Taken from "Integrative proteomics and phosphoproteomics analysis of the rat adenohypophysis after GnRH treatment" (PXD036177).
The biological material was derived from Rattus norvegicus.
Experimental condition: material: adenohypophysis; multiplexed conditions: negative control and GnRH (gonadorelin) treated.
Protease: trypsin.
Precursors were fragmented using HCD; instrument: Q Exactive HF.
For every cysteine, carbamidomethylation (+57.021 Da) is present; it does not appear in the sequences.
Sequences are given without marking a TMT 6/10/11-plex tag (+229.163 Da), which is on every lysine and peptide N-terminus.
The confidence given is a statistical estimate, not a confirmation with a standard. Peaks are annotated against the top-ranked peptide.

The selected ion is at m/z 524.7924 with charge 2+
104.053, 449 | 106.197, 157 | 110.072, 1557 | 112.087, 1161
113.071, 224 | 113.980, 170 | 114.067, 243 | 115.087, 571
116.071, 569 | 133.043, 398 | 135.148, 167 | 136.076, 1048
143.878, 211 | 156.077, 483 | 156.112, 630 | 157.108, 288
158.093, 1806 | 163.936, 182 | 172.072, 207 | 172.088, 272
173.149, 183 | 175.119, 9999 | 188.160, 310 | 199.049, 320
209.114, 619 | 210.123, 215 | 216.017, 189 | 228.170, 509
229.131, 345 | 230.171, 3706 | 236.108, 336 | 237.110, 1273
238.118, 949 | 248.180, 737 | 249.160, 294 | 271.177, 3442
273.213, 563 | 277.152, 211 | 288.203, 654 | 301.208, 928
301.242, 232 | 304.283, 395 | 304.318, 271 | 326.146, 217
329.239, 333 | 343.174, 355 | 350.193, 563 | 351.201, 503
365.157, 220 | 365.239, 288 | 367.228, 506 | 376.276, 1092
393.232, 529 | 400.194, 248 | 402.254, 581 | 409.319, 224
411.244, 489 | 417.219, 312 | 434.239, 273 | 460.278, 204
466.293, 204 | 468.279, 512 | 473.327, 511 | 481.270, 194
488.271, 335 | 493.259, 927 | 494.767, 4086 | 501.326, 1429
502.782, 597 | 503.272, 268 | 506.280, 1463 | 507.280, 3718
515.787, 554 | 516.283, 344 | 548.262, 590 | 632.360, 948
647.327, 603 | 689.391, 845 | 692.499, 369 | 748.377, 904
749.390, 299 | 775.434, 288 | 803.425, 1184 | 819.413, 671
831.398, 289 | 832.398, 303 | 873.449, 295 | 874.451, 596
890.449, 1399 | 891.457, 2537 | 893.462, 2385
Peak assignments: y1 175.119 | whole tag 230.171 | y1-NH3 158.093 | b3 501.326 | b6 803.425 | imm(R-NH3) 112.087 | b4 632.360 | b1 301.208 | y7 748.377 | b5 689.391 | y4++ 209.114 | y6 647.327 | b7 874.451 | y5 548.262 | b2 402.254 | a1 273.213 | parent-H2O++ 515.787 | a3 473.327 | imm(M) 104.053 | y3-NH3 343.174 | y2-NH3 229.131 | parent-NH3++ 516.283 | y4 417.219 | y1-H2O 157.108 | a6 775.434 | y4-NH3 400.194
Sequence: ATVMGNAR (confidence 99%)
PTMs: only the fixed ones; Formula: C40[13C]4H78N13[15N]O13S; Calculated mass: 1047.5698 Da; Precursor mass error: +0.4 ppm; Share of listed intensity explained: 41%; Backbone bonds with an ion: 7 of 7; From protein: Glycoprotein hormones alpha chain (Cga, P11962); Location: 96-103; Observed mass: 1047.570 Da; Order not fixed by the main ion series: none